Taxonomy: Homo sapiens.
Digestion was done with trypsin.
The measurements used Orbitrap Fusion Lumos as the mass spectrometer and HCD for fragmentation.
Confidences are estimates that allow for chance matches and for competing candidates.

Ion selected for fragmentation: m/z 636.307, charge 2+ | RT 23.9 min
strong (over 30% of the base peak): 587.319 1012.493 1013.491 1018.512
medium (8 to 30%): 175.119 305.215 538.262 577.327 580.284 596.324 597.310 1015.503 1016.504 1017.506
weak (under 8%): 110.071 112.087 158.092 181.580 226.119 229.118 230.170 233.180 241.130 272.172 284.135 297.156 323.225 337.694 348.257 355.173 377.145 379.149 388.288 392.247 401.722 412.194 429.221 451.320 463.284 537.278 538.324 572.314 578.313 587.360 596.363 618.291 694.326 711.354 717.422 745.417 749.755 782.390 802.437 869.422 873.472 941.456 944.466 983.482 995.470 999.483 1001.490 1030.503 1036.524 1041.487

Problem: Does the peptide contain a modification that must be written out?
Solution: Yes. Mods: a TMTpro tag on the N-terminus and phosphorylation on S9.

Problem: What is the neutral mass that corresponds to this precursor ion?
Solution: It is 1270.599 Da, since (m/z − 1.00728) × 2 gives that value.

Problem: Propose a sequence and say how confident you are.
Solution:
#1 [+304.2071]-SANPAGAGS[+79.9663]R - near certain

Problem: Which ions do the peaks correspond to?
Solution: p-H3PO4++ (587.319), b(3) (577.327), y(1) (175.119), y(7)-H3PO4 (597.310), tag ion (305.215), y(9)-H3PO4 (782.390), b(2) (463.284), b(1) (392.247), b(5) (745.417), y(5)-H3PO4 (429.221), imm. R-NH3 (112.087), b(6) (802.437), y(8)-H3PO4 (711.354), int. PAGA (297.156), int. PAG (226.119), b(7) (873.472), y(1)-NH3 (158.092), a(5) (717.422)

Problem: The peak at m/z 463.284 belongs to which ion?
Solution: That's b(2) at m/z 463.284, in other words the first 2 residues (SA), charge 1+.

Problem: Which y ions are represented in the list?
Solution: y1.

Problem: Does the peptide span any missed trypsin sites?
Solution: No.